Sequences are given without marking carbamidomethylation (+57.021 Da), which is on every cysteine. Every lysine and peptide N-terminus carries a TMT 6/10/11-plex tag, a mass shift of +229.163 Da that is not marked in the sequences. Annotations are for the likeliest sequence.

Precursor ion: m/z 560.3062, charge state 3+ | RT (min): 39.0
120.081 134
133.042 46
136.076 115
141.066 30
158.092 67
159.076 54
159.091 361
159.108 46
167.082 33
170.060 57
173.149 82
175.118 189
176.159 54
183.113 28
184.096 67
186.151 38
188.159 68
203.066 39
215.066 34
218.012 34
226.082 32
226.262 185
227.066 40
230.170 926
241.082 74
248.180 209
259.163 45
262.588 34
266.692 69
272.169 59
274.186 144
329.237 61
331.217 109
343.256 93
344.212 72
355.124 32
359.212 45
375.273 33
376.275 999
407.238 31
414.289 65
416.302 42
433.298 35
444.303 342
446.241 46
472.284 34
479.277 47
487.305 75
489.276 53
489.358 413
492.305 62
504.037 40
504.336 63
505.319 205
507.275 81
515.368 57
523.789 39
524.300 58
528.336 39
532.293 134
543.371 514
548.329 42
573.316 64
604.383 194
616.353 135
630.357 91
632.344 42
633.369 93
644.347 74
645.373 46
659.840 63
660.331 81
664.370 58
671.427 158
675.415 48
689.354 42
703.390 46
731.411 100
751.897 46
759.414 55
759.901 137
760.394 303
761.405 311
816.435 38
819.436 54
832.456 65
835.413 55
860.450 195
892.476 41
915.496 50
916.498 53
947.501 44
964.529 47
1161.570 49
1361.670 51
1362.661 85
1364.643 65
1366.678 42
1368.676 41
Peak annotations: 376.275 y1 | 505.319 y2 | 633.369 y3 | 343.256 b1 | 414.289 b2 | 630.357 b4 | 731.411 b5 | 860.450 b6 | 487.305 y2-H2O | 616.353 y3-NH3 | 659.840 y9-H2O++ | 660.331 y9-NH3++ | 832.456 a6 | 159.091 imm. W | 230.170 whole tag
First choice: IAESTEWQEK
Assignment confidence: very high
Chemical formula: C69[13C]8H121N15[15N]2O24
Precursor error: -0.7 ppm
Cleavages seen: 8 of 9
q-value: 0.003
Protein: Golgin subfamily B member 1 (GOLGB1, Q14789)
Protein positions: 1598-1607
Species: Homo sapiens
Observed mass: 1677.897 Da

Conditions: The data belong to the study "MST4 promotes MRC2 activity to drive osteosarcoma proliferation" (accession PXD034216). Source organism: Homo sapiens. The sample: strain: SaOS-2; material: osteosarcoma cells; tmt mix: MST4 overexpression and empty vector control, three replicates each. Proteolysis was carried out with trypsin. Spectra were acquired by HCD fragmentation; the instrument was Orbitrap Fusion.